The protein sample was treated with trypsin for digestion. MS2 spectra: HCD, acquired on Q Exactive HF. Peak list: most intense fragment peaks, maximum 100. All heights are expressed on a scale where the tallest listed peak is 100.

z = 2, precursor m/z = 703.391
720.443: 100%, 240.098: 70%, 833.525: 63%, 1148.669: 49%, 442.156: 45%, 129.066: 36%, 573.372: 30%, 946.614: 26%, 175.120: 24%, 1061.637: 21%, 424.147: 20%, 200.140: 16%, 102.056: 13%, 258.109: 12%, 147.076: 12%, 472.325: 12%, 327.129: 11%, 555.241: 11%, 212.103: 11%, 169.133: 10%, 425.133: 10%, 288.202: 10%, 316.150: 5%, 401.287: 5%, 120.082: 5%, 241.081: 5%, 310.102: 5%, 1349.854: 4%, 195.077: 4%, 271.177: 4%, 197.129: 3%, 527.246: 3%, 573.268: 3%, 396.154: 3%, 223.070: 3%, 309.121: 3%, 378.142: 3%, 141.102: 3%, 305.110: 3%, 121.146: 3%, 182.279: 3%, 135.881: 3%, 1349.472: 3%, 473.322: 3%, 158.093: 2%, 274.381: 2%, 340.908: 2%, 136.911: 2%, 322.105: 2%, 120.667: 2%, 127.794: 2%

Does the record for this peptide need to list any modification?
No, there is none to report.

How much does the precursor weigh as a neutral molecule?
1404.767 Da [(m/z − 1.00728) × 2].

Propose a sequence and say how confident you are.
EQSDLIFTAILR
Reliability: confident, 99%
Close rivals: none found

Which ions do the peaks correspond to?
y1 (175.120), y2 (288.202), y3 (401.287), y4 (472.325), y5 (573.372), y6 (720.443), y7 (833.525), y8 (946.614), y9 (1061.637), y10 (1148.669), b2 (258.109), y1-NH3 (158.093), y2-NH3 (271.177), b2-H2O (240.098), b2-NH3 (241.081), b3-H2O (327.129), b4-H2O (442.156), b5-H2O (555.241), a1 (102.056), int. SDL (316.150), immonium F (120.082)

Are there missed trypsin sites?
Missed sites: 0.